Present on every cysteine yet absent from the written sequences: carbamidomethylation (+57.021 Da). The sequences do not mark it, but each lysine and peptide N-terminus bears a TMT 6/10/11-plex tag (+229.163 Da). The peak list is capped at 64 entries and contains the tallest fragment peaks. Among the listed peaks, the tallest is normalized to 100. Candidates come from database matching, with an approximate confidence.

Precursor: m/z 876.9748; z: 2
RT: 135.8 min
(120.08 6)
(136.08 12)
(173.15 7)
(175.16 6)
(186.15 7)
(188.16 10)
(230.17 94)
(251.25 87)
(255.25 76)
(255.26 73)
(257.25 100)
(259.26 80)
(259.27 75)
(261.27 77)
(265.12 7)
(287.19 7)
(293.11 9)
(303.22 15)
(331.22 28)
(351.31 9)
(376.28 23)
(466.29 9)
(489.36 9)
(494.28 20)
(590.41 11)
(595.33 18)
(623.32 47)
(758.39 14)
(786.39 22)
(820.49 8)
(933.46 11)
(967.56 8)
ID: TYEYFTETLK [0.99]
Elemental formula: C77[13C]8H127N13[15N]2O24
Monoisotopic mass: 1751.9387 Da
Error: -2.1 ppm
Explained intensity: 36%
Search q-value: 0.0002
Observed mass: 1751.935 Da
Fragment matches: y1+ (376.28), y2+ (489.36), y3+ (590.41), y5+ (820.49), y6+ (967.56), b1+ (331.22), b2+ (494.28), b3+ (623.32), b4+ (786.39), b5+ (933.46), a1+ (303.22), a2+ (466.29), a3+ (595.33), a4+ (758.39), imm(F) (120.08), imm(Y) (136.08), tag ion (230.17)

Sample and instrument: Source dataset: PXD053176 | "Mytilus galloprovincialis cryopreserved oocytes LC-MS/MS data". Source organism: Mytilus galloprovincialis. Conditions of this sample: material: oocytes; multiplexed conditions: seawater control, DMSO 1.5 M, ethylene glycol 1.5 M, each cryoprotectant with flash freezing or monitored slow freezing; fraction: 5. Digestion: trypsin. Spectrometer: LTQ Orbitrap Elite.